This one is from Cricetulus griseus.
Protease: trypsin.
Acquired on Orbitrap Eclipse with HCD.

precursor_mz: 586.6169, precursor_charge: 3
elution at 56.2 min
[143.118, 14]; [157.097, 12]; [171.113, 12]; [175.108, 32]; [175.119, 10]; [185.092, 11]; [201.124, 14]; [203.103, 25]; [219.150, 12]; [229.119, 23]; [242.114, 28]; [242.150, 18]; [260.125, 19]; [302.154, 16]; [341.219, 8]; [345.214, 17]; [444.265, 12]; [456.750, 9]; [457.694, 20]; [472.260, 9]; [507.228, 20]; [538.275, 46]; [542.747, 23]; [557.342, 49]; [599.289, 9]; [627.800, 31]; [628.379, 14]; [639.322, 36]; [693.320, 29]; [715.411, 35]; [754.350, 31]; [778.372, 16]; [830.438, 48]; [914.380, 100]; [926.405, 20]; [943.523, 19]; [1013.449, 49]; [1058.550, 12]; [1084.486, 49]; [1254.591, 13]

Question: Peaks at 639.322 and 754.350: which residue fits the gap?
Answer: It works out to 115.028, which fits aspartate (D) (residue mass 115.027).

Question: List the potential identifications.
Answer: TTGLMGLAVC[Carbamidomethyl]DTPHER (almost certain)

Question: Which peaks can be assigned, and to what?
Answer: 143.118 int GL-CO, 171.113 int GL, 175.108 a2, 175.119 y1, 185.092 b2-H2O, 203.103 b2, 242.114 b3-H2O, 242.150 int GLA, 260.125 b3, 302.154 int GLM, 341.219 int GLAV, 457.694 y7++, 507.228 y8++, 538.275 y4, 542.747 y9++, 599.289 y10++, 627.800 y11++, 639.322 y5, 693.320 y12++, 754.350 y6, 778.372 y14++, 914.380 y7, 1013.449 y8, 1084.486 y9, 1254.591 y11
Apparently also in the isolation window: LDIDSAPITAR (2+, m/z 586.32): 229.119 b2, 557.342 y5, 628.379 y6, 715.411 y7, 830.438 y8, 943.523 y9, 1058.550 y10